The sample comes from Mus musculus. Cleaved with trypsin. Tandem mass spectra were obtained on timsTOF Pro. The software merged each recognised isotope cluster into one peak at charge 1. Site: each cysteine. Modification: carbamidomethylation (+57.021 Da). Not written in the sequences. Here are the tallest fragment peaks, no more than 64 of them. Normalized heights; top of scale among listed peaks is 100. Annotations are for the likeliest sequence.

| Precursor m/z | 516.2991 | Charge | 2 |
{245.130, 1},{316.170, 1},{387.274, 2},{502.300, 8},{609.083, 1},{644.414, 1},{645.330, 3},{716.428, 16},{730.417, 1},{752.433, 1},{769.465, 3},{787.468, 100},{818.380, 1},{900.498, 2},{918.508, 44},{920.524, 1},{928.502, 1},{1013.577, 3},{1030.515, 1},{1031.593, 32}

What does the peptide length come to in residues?
Length: 8 residues.

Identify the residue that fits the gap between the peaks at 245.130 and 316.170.
Observed 71.040, residue mass 71.037, matched to alanine (A).

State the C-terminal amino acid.
Arginine [R].

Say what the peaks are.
[(245.130, "b2+"), (316.170, "b3+"), (387.274, "y3+"), (502.300, "y4+"), (645.330, "b5+"), (716.428, "y5+"), (769.465, "y6-H2O+"), (787.468, "y6+"), (900.498, "y7-H2O+"), (918.508, "y7+"), (1031.593, "parent+")]

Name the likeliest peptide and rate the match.
IMAK[+86.0368]DLVR
Confidence: 90%